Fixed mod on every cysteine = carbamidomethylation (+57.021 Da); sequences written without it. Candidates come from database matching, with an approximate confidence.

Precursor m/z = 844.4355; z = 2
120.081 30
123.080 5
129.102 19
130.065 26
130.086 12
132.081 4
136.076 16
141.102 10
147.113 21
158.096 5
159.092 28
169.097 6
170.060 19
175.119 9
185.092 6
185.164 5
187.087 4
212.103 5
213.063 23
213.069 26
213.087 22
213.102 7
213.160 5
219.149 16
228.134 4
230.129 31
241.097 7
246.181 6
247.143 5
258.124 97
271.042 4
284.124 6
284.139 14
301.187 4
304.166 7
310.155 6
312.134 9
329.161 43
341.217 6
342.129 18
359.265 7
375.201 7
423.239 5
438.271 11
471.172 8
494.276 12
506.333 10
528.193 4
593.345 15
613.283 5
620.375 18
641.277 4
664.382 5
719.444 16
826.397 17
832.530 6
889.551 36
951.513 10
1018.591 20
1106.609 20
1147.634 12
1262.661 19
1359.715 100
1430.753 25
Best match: WAAPDEEGLVNFLVK
Certainty: 99%
PTMs: none
Source protein: Flap endonuclease 1-A isoform X1 (LOC107791227, A0AC58TBX3)
Residues: 299-313
Precursor neutral mass: 1686.856 Da
Peak identities:
120.081 30 Imm-F
123.080 5 unassigned
129.102 19 y1-H2O
130.065 26 unassigned
130.086 12 y1-NH3
132.081 4 unassigned
136.076 16 unassigned
141.102 10 int. AP-CO
147.113 21 y1
158.096 5 unassigned
159.092 28 Imm-W
169.097 6 int. AP
170.060 19 unassigned
175.119 9 unassigned
185.092 6 int. PD-CO
185.164 5 int. LV-CO
187.087 4 unassigned
212.103 5 unassigned
213.063 23 unassigned
213.069 26 unassigned
213.087 22 int. PD
213.102 7 unassigned
213.160 5 int. LV
219.149 16 unassigned
228.134 4 unassigned
230.129 31 a2
241.097 7 unassigned
246.181 6 y2
247.143 5 unassigned
258.124 97 b2
271.042 4 unassigned
284.124 6 int. APD
284.139 14 unassigned
301.187 4 unassigned
304.166 7 unassigned
310.155 6 unassigned
312.134 9 unassigned
329.161 43 b3
341.217 6 unassigned
342.129 18 int. PDE
359.265 7 y3
375.201 7 int. NFL
423.239 5 unassigned
438.271 11 unassigned
471.172 8 int. PDEE
494.276 12 unassigned
506.333 10 y4
528.193 4 int. PDEEG
593.345 15 unassigned
613.283 5 unassigned
620.375 18 y5
641.277 4 int. PDEEGL
664.382 5 unassigned
719.444 16 y6
826.397 17 unassigned
832.530 6 y7
889.551 36 y8
951.513 10 unassigned
1018.591 20 y9
1106.609 20 unassigned
1147.634 12 y10
1262.661 19 y11
1359.715 100 y12
1430.753 25 y13

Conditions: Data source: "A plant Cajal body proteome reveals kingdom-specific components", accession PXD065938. Species: Nicotiana benthamiana. Sample conditions: material: leaf; extract: streptavidin-enriched biotinylated proteins; treatment: biotin labelling; method: Q Exactive HF, top7; pooled peak list. Enzyme used for proteolysis: trypsin. Multiply charged fragments may be listed at their singly charged m/z, since the data were charge-deconvoluted.